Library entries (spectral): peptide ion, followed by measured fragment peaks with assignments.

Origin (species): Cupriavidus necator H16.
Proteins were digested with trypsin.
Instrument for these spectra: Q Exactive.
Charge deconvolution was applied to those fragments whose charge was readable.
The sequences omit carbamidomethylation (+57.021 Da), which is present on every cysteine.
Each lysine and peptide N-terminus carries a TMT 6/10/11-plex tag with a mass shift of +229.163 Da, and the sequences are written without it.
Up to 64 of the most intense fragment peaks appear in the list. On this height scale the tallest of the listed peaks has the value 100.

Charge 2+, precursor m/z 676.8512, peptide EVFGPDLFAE
Mz 101.072; height 2
Mz 102.056; height 5; ann immonium E
Mz 103.055; height 4
Mz 104.054; height 3
Mz 110.072; height 10
Mz 115.087; height 2
Mz 120.082; height 95; ann immonium F
Mz 136.076; height 11
Mz 143.119; height 17
Mz 148.061; height 21; ann y1
Mz 155.082; height 4; ann internal-GP
Mz 158.093; height 3
Mz 159.092; height 4
Mz 167.094; height 6
Mz 168.078; height 4
Mz 169.135; height 6
Mz 171.114; height 2
Mz 173.093; height 2
Mz 173.150; height 3
Mz 175.120; height 12
Mz 183.089; height 3
Mz 183.150; height 3
Mz 186.154; height 3
Mz 191.119; height 8; ann internal-FA-CO
Mz 197.130; height 5
Mz 201.088; height 3; ann y2-H2O
Mz 211.145; height 2
Mz 213.088; height 15; ann internal-PD
Mz 219.099; height 19; ann y2
Mz 219.114; height 6; ann internal-FA
Mz 226.120; height 3
Mz 230.171; height 26; ann tag ion
Mz 233.166; height 2
Mz 237.169; height 2
Mz 256.203; height 5
Mz 270.110; height 14; ann internal-GPD
Mz 274.189; height 5
Mz 280.167; height 2
Mz 326.172; height 2; ann internal-PDL
Mz 331.220; height 4; ann a1
Mz 359.215; height 17; ann b1
Mz 376.277; height 13
Mz 403.233; height 2
Mz 417.178; height 2; ann internal-FGPD
Mz 430.288; height 6; ann a2
Mz 458.283; height 23; ann b2
Mz 473.331; height 9
Mz 487.310; height 2
Mz 562.320; height 2
Mz 577.356; height 3; ann a3
Mz 605.352; height 25; ann b3
Mz 628.388; height 2
Mz 662.373; height 27; ann b4
Mz 802.469; height 3
Mz 874.453; height 100; ann b6
Mz 959.542; height 5; ann a7
Mz 987.537; height 22; ann b7
Mz 1106.609; height 2
Mz 1350.770; height 4
Mz 1405.759; height 3
Mz 1446.841; height 3
Mz 1599.907; height 2
Mz 1626.940; height 3
Mz 1874.042; height 2
Estimated confidence: 99%